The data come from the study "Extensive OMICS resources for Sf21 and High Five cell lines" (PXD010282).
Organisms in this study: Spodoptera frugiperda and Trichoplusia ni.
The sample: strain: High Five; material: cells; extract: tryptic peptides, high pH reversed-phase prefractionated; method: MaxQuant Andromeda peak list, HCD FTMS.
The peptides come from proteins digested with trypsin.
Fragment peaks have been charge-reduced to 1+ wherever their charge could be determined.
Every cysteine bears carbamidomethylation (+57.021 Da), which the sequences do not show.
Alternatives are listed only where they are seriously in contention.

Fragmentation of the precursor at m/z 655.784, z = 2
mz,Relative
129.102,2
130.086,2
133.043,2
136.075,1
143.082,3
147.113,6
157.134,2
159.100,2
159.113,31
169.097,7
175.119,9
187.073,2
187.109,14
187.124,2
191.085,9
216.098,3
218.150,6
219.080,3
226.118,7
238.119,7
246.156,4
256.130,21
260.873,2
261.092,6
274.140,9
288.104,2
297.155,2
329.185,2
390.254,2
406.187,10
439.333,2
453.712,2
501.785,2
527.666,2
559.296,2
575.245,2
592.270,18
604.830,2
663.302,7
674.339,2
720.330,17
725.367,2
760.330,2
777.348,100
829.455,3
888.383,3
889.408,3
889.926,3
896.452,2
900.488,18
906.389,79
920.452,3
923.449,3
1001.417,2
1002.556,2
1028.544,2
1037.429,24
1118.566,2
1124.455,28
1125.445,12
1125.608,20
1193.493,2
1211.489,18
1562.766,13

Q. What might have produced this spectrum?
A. VSSMEGGAWCAR
Confidence in the match: 99%

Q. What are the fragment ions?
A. 133.043 imm C(cam) | 159.113 a2 | 169.097 b2-H2O | 175.119 y1 | 187.073 internal EG | 187.109 b2 | 191.085 internal SM-CO | 219.080 internal SM | 246.156 y2 | 256.130 b3-H2O | 261.092 internal ME | 274.140 b3 | 406.187 y3 | 575.245 y4-NH3 | 592.270 y4 | 663.302 y5 | 720.330 y6 | 777.348 y7 | 888.383 y8-H2O | 906.389 y8 | 1037.429 y9 | 1124.455 y10 | 1193.493 y11-H2O | 1211.489 y11